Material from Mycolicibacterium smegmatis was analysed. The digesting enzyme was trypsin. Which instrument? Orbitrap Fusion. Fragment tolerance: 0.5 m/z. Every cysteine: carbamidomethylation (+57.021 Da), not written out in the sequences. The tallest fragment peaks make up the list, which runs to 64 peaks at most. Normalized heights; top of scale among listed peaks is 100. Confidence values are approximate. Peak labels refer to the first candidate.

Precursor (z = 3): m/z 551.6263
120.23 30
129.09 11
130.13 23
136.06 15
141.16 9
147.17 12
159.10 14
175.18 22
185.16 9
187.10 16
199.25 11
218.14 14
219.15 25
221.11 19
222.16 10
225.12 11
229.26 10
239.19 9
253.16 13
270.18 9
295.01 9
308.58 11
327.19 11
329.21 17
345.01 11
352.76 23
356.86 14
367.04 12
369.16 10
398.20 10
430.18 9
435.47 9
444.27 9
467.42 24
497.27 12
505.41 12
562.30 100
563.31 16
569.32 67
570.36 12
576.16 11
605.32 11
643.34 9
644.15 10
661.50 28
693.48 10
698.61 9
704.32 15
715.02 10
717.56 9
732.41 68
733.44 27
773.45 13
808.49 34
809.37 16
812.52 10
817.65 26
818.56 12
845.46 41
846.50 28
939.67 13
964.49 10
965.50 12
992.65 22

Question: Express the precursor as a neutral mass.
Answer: 1651.857 Da, obtained as 3 × (m/z − 1.00728).

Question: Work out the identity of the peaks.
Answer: 147.17 = y1 +K, 218.14 = y2 +A, 505.41 = y5 +GTE, 562.30 = y6 +G, 808.49 = y8 +FV, 644.15 = y12²⁺, 270.18 = b2 +LR, 569.32 = b5 +PSD, 732.41 = b6 +Y, 845.46 = b7 +I, 992.65 = b8 +F, 130.13 = y1-NH3, 329.21 = y3-H2O, 253.16 = b2-NH3 or y5²⁺, 120.23 = immonium F, 136.06 = immonium Y, 563.31 = y6 iso1, 570.36 = b5 iso1, 733.44 = b6 iso1, 809.37 = y8 iso1, 846.50 = b7 iso1

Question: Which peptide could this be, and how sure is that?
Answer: LRPSDYIFVGGTEAK (prob. 0.99)